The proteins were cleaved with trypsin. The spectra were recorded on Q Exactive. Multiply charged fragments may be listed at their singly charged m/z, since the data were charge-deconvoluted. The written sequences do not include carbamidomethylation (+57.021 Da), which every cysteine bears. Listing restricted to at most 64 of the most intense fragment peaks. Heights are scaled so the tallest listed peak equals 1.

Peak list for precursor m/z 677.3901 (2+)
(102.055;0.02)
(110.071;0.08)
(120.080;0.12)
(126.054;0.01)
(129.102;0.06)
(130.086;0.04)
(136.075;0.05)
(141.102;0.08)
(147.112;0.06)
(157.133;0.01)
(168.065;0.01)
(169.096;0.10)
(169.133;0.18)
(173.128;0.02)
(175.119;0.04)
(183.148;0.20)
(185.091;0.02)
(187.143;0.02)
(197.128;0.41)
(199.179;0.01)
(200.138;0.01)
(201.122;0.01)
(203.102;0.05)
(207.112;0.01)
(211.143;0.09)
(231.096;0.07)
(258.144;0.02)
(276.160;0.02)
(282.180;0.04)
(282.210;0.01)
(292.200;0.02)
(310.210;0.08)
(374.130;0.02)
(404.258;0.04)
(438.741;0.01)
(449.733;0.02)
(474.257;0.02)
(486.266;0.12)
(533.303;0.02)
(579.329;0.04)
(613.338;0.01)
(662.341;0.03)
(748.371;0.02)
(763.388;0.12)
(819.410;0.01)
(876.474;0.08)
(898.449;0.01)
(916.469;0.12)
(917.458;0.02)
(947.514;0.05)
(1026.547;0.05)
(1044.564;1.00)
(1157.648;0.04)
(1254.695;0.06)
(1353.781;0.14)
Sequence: VPLPALTEETRK [0.99]
Calculated monoisotopic mass: 1352.7664 Da | Precursor error: -0.5 ppm | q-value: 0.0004 | Precursor neutral mass: 1352.766 Da | Order not fixed by the main ion series: T10-R11
Peaks accounted for: 1044.564 [y9] | 197.128 [b2] | 183.148 [int(PL-CO)] | 169.133 [a2] | 763.388 [y6] | 169.096 [int(PA)] | 211.143 [int(PL)] | 876.474 [y7] | 141.102 [int(PA-CO)] | 310.210 [b3] | 231.096 [int(TE)] | 1254.695 [y11] | 129.102 [y1-H2O] | 147.112 [y1] | 203.102 [int(TE-CO)] | 947.514 [y8] | 1026.547 [y9-H2O] | 404.258 [y3] | 282.180 [int(LPA)] | 1157.648 [y10] | 130.086 [y1-NH3] | 579.329 [y10 2+] | 662.341 [y5] | 474.257 [y8 2+] | 292.200 [b3-H2O] | 533.303 [y4] | 102.055 [immonium E] | 438.741 [y7 2+]